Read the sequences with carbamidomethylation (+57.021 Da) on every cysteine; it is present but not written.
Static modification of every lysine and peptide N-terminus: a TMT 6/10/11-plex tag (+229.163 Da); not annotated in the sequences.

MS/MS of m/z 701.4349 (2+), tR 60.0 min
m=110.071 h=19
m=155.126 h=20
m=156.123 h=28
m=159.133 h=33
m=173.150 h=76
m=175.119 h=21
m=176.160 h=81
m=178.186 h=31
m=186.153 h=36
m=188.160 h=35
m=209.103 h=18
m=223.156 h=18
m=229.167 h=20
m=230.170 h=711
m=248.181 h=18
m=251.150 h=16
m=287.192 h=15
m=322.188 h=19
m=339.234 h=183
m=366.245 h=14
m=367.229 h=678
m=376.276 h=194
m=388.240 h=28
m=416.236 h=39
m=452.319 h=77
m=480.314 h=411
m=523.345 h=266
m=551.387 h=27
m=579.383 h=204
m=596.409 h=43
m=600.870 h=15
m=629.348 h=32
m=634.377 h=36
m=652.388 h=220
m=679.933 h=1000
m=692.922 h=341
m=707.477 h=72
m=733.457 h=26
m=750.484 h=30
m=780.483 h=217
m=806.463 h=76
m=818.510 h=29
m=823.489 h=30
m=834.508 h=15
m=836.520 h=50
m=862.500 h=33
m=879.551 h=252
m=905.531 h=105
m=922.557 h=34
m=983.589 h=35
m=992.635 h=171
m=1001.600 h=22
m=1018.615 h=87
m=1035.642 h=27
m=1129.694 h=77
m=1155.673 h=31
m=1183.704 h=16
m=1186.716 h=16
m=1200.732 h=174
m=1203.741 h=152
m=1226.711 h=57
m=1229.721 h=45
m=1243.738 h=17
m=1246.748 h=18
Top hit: no peptide assigned

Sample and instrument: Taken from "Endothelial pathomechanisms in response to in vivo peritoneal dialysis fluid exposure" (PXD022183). The biological source of the sample is Homo sapiens. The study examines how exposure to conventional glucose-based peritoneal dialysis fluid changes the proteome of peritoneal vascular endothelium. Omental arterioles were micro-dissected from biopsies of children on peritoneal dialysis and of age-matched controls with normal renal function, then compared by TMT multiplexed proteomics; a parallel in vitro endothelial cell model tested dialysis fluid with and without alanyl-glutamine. Protease used: trypsin. Fragment spectra were generated by HCD and measured on Q Exactive.